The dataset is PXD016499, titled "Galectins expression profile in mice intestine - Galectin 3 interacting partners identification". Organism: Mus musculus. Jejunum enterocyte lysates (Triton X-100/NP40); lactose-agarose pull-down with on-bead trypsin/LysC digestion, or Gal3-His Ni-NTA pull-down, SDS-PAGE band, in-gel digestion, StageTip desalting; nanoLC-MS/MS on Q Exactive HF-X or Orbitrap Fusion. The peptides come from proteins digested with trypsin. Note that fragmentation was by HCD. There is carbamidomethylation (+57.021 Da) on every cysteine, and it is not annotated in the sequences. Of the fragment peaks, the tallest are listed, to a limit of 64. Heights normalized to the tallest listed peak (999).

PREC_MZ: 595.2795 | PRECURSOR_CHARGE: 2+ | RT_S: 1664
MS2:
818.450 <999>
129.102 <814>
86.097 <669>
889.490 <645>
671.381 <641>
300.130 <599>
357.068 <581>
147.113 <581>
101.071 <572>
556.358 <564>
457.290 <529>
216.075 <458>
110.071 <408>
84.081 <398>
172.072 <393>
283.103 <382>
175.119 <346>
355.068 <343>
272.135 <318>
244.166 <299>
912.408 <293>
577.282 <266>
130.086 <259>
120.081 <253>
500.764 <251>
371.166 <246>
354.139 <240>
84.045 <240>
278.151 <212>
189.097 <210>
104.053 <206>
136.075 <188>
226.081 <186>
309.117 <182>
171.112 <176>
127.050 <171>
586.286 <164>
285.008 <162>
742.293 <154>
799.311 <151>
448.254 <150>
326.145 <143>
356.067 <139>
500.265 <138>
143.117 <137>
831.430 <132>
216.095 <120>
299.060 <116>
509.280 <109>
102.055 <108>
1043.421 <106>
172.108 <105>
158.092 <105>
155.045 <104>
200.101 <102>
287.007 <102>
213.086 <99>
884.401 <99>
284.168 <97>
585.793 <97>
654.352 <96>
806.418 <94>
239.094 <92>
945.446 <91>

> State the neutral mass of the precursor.
1188.544 Da; that is (m/z − 1.00728) times 2.

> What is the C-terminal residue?
Lysine [K].

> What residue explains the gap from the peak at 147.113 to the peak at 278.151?
The separation is 131.038, consistent with methionine (M) at residue mass 131.040.

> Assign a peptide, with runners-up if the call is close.
RDPEEDGLMK
Confidence: very high

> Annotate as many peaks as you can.
129.102 → y1-H2O
86.097 → imm. L/I
147.113 → y1
84.081 → imm. K-NH3
272.135 → b2
912.408 → b8
130.086 → y1-NH3
84.045 → imm. E-H2O
278.151 → y2
104.053 → imm. M
586.286 → prec-H2O²⁺
742.293 → b6
799.311 → b7
448.254 → y4
102.055 → imm. E
1043.421 → b9
884.401 → a8

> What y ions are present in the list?
y1, y2 and y4.